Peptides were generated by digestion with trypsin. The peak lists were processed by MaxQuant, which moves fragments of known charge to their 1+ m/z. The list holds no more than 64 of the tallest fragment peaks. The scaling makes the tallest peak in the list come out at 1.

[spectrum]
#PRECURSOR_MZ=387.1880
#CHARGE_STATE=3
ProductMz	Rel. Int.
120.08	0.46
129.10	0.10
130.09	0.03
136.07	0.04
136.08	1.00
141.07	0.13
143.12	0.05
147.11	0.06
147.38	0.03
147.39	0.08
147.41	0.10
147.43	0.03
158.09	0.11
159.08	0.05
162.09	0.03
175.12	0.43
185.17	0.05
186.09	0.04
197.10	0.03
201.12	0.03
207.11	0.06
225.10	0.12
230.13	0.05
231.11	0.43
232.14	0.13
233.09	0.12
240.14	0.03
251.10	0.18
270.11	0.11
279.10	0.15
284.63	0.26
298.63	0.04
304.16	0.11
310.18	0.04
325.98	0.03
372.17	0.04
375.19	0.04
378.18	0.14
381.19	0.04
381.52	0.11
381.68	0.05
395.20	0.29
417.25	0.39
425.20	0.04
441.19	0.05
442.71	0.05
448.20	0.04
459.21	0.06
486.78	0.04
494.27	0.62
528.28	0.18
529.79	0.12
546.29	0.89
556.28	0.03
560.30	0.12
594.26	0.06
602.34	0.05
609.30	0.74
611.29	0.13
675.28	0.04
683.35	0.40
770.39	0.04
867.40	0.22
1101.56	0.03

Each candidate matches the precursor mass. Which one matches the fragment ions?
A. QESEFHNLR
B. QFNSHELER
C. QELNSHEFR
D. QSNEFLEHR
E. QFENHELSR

The answer is QFNSHELER, option B. In terms of matched b and y ions, the counts are 1 for A, 7 for B, 1 for C, 1 for D and 2 for E.

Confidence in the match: 0.99
Peak assignments:
  120.08 immonium F
  158.09 y1-NH3
  175.12 y1
  298.63 b5-H2O++
  304.16 y2
  372.17 b3-H2O
  381.19 p-H2O+++
  381.52 p-NH3+++
  417.25 y3
  442.71 y7++
  459.21 b4-H2O
  528.28 y4-H2O
  546.29 y4
  683.35 y5
  770.39 y6
  867.40 y7-NH3